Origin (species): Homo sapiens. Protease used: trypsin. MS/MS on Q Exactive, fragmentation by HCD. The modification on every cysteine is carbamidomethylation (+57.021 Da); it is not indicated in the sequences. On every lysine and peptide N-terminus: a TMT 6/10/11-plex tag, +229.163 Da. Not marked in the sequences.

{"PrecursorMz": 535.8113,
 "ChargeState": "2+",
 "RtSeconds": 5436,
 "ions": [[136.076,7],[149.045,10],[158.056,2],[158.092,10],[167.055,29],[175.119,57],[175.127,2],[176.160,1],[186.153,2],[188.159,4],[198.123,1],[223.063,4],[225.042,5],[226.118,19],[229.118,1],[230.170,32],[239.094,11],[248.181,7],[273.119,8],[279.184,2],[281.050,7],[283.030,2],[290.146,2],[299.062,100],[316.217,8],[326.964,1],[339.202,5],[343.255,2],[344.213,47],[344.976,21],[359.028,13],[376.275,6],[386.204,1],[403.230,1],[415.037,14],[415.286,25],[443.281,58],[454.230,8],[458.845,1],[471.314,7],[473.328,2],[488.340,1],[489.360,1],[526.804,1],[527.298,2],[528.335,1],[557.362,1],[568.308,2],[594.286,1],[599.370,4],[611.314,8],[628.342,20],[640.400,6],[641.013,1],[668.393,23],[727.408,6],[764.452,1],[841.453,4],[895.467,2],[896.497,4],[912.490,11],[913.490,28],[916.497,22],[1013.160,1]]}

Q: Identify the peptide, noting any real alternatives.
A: NVPQIDR (0.98)

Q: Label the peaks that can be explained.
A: 158.092 -> y1-NH3 | 175.119 -> y1 | 198.123 -> internal-PQ-CO | 226.118 -> internal-PQ | 229.118 -> internal-ID | 230.170 -> whole tag | 273.119 -> y2-NH3 | 290.146 -> y2 | 316.217 -> a1 | 339.202 -> internal-PQI | 344.213 -> b1 | 386.204 -> y3-NH3 | 403.230 -> y3 | 415.286 -> a2 | 443.281 -> b2 | 454.230 -> internal-PQID | 526.804 -> parent-H2O++ | 527.298 -> parent-NH3++ | 611.314 -> y5-NH3 | 628.342 -> y5 | 640.400 -> a4 | 668.393 -> b4 | 727.408 -> y6 | 764.452 -> b5-NH3 | 896.497 -> b6

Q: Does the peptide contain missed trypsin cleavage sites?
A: The peptide contains none.